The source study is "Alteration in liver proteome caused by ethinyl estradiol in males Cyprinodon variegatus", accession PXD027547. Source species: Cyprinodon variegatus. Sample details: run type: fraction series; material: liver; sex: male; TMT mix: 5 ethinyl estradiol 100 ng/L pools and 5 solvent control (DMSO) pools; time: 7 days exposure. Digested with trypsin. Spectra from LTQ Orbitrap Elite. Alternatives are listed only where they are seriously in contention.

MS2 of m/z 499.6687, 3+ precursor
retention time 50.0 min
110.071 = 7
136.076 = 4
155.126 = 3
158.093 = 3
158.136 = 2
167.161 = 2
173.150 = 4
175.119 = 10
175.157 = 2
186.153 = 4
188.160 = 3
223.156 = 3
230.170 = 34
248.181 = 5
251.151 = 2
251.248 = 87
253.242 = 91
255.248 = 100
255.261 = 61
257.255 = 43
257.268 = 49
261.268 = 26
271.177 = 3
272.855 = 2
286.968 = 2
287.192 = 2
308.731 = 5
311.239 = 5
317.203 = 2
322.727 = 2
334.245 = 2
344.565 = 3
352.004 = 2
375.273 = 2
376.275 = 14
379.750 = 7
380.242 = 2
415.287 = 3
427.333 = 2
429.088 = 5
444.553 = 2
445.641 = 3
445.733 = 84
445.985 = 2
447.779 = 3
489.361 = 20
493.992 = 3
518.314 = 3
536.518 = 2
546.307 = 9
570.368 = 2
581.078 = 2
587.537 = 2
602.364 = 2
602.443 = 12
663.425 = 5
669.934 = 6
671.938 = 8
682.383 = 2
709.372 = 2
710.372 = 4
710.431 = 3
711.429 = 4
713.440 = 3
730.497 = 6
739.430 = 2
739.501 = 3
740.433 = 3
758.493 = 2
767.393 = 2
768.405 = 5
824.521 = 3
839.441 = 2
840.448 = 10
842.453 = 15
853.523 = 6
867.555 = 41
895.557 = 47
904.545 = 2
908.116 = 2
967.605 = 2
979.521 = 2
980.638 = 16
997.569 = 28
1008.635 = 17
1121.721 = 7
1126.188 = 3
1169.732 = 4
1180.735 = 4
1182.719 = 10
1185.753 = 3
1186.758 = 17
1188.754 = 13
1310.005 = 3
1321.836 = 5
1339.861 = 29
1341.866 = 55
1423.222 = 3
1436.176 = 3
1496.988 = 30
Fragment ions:
110.071  H immonium
230.170  intact tag
287.192  b(1)
322.727  b(2)++
376.275  y(1)
379.750  b(3)++
489.361  y(2)
493.992  p-NH3+++
602.443  y(3)
730.497  a(3)
739.501  y(4)
758.493  b(3)
867.555  a(4)
895.557  b(4)
980.638  a(5)
1008.635  b(5)
1121.721  b(6)
1496.988  p
Possible peptides:
* (+229.16)-GK(+229.16)NHLIK(+229.16): 90%
Chemical formula: C60[13C]12H124N15[15N]3O15; Calculated monoisotopic mass: 1495.9807 Da; Share of listed intensity explained: 23%; Cleavages seen: 6 of 6; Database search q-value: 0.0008; Protein's organism: Cyprinodon variegatus; Observed mass: 1495.984 Da; Order taken from the database: none